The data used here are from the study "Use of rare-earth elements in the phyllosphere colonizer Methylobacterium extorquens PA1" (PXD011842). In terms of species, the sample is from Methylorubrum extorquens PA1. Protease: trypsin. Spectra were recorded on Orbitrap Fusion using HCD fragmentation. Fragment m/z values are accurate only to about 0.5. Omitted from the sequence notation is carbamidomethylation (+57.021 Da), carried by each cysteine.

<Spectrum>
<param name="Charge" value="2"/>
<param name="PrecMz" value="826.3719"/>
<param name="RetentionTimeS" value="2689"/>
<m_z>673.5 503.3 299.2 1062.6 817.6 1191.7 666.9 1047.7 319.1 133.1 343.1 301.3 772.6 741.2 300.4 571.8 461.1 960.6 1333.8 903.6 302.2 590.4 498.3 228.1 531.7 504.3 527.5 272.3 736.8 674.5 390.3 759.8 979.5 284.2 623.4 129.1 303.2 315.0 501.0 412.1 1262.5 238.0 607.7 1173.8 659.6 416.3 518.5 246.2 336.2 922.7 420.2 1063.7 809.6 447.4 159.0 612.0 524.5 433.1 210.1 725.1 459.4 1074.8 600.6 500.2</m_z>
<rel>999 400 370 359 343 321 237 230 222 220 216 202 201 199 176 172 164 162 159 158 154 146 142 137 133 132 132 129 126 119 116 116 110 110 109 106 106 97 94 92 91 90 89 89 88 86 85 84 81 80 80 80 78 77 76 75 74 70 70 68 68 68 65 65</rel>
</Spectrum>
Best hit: ASCAAGSSGMVGICARP
How sure: 99%
Not ruled out: none close
Modifications: only the fixed ones; Chemical formula: C64H110N22O23S3; Precursor error: +1.0 ppm; Share of listed intensity explained: 50%; Residues the ladder does not order: A1-S2, G12-I13, R16-P17
Peak annotations: 673.5 y6; 503.3 y4; 817.6 p-H2O^2; 1191.7 y12; 1047.7 y10; 319.1 b3; 343.1 y3; 301.3 b3-H2O; 772.6 y7; 461.1 b5; 960.6 y9; 1333.8 y14; 903.6 y8; 504.3 y4 M+1; 272.3 y2; 674.5 y6 M+1; 390.3 b4; 979.5 b11; 1262.5 y13; 1173.8 y12-H2O; 518.5 b6; 159.0 b2; 524.5 y10^2; 500.2 b6-H2O